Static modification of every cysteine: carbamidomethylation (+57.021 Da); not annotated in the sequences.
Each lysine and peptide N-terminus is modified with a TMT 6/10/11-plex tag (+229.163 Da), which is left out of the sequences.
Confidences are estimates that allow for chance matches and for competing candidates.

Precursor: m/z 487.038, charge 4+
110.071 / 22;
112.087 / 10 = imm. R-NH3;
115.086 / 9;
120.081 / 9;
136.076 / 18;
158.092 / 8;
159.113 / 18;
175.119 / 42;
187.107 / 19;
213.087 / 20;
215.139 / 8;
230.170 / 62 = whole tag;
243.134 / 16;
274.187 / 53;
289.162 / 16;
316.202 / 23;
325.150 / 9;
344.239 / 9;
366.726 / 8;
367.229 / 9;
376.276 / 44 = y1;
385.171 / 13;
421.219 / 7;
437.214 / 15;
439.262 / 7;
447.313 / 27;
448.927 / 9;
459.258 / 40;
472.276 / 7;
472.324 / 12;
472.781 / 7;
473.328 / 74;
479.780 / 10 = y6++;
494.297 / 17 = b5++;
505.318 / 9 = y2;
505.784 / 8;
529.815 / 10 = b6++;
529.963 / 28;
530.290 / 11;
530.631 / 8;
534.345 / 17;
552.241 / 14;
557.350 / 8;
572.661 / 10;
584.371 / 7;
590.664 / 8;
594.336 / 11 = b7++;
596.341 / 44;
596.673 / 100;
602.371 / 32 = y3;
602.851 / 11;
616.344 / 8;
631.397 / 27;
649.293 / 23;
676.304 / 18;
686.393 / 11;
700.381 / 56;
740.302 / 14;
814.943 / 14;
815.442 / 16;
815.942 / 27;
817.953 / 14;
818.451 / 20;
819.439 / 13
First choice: AAKEEAERPEK
Probability: 0.90
Chemical formula: C76[13C]12H148N19[15N]3O26 | Theoretical neutral mass: 1944.1249 Da | Backbone bonds with an ion: 6 of 10 | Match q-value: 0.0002 | Taxon: Mus musculus | Precursor neutral mass: 1944.123 Da

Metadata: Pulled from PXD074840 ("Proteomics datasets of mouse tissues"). Sample from Mus musculus. The sample: strain: C57BL/6N; sex: male and female mixed in TMT set. The sample was digested using trypsin. Instrument used: Orbitrap Exploris 240. Fragmentation used: HCD.